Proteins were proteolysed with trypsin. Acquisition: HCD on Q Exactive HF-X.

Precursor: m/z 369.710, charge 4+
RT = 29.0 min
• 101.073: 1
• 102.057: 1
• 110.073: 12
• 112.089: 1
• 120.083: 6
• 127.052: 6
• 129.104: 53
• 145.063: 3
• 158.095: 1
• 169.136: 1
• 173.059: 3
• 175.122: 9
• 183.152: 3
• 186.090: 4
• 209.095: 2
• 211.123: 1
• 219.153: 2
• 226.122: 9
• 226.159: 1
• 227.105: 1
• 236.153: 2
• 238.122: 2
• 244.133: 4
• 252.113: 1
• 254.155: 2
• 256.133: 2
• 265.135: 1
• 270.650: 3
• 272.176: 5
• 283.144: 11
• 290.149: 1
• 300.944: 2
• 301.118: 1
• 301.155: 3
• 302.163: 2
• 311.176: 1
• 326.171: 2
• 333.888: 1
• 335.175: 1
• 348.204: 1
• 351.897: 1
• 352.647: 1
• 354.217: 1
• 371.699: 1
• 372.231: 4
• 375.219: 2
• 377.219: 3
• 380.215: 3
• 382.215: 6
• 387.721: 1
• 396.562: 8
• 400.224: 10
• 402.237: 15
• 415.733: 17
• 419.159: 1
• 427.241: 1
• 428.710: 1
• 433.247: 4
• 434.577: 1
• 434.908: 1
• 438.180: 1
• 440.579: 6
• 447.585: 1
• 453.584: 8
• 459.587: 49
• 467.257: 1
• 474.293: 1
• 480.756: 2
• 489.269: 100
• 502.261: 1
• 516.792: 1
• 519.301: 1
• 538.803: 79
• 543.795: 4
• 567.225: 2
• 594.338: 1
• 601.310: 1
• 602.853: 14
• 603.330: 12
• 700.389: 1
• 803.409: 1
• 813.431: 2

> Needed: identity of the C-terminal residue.
The residue is arginine (R).

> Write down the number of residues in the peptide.
It has 13 residues.

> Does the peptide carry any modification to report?
None.

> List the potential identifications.
- VGDKVFARPETTR - 99%

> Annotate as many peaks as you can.
102.057 (imm. E), 112.089 (imm. R-NH3), 120.083 (imm. F), 129.104 (a2), 145.063 (GD-CO internal), 158.095 (y1-NH3), 173.059 (GD internal), 175.122 (y1), 209.095 (PE-H2O internal), 227.105 (PE internal), 244.133 (a3), 301.155 (GDK internal), 302.163 (y5++), 371.699 (y6-NH3++), 372.231 (a4), 375.219 (FAR internal), 377.219 (y3), 380.215 (y6++), 382.215 (b4-H2O), 400.224 (b4), 402.237 (y10+++), 415.733 (y7++), 434.577 (b12+++), 434.908 (b12+++ 13C), 440.579 (y11+++), 459.587 (y12+++), 474.293 (VFAR internal), 480.756 (y8-NH3++), 489.269 (y8++), 538.803 (y9++), 594.338 (y10-NH3++), 602.853 (y10++), 813.431 (y7-NH3)